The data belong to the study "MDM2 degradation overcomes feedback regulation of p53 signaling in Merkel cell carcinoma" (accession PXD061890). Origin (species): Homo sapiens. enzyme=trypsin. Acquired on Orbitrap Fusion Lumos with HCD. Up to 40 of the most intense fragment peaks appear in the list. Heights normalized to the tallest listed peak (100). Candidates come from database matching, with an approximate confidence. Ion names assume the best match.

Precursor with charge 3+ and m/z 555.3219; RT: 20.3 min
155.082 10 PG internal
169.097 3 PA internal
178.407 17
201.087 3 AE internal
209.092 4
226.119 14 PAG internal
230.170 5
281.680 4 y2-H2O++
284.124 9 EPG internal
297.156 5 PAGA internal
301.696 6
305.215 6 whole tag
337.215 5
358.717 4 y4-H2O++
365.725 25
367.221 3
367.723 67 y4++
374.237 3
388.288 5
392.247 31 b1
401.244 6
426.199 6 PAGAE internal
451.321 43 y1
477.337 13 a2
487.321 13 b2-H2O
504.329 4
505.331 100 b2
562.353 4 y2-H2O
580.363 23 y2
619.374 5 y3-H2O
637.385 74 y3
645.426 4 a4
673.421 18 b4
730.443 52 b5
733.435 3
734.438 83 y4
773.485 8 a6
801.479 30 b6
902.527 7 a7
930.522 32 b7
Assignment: [+304.2071]-SIPAGAEPGEK[+304.2071]
Posterior probability: 99%
Other contenders: nothing close
Modified residues: a TMTpro tag on the N-terminus and a TMTpro tag on K11; Molecular formula: C61[13C]14H124N14[15N]4O23; Calculated monoisotopic mass: 1662.9438 Da; Error: +0.1 ppm; Explained intensity: 89%; Bonds covered: 9 of 10; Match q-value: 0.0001; Protein match: Jupiter microtubule associated homolog 2 (JPT2, Q9H910); Position in protein: 132-142; Taxon: Homo sapiens; Precursor neutral mass: 1662.944 Da; Order not fixed by the main ion series: P3-A4